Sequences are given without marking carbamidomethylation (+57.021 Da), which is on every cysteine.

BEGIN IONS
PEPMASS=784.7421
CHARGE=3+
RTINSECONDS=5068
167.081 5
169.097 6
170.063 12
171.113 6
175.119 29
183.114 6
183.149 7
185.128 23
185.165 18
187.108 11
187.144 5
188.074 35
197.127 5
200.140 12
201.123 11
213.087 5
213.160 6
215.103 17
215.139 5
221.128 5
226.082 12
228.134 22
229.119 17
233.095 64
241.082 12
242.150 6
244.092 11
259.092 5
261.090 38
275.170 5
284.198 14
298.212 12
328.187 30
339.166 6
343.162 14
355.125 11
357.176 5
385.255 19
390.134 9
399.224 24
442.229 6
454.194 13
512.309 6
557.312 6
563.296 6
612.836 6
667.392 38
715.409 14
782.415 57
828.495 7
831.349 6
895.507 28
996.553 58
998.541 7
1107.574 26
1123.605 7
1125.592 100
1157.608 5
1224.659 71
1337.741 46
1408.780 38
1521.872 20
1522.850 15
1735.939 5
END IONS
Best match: MEENLDVLALVETIDN[-17.0265]GKPIR
Posterior probability: 75%
Competing matches: another sequence or form (25%)
Explained peaks:
1125.592	y10
1224.659	y11
233.095	a2
996.553	y9
782.415	y7
1337.741	y12
261.090	b2
1408.780	y13
667.392	y6
328.187	int LDV
175.119	y1
895.507	y8
1107.574	y10-H2O
399.224	int DVLA
185.128	int LA
228.134	int NL
1521.872	y14
385.255	y3
185.165	int VL-CO
229.119	int LD
215.103	int DV
343.162	int NLD
284.198	int VLA
241.082	int EE-H2O
298.212	int LAL
226.082	int EN-H2O
200.140	int NL-CO
187.108	int DV-CO
201.123	int LD-CO
244.092	int EN
390.134	b3
213.160	int VL
612.836	y11++
339.166	int ENL-H2O
831.349	b7
442.229	int NLDV
563.296	y10++
197.127	int TI-H2O
187.144	int TI-CO
357.176	int ENL
215.139	int TI
1735.939	y16
259.092	int EE

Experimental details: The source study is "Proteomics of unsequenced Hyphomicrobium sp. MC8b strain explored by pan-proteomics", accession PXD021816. Source species: Hyphomicrobium sp. MC8b. Sample conditions: strain: MC8b; material: cells; medium: mineral minimal medium; time: exponential phase; genome: PRJEB40967. Proteins were subjected to digestion with trypsin. The experiment used Q Exactive HF as its mass spectrometer.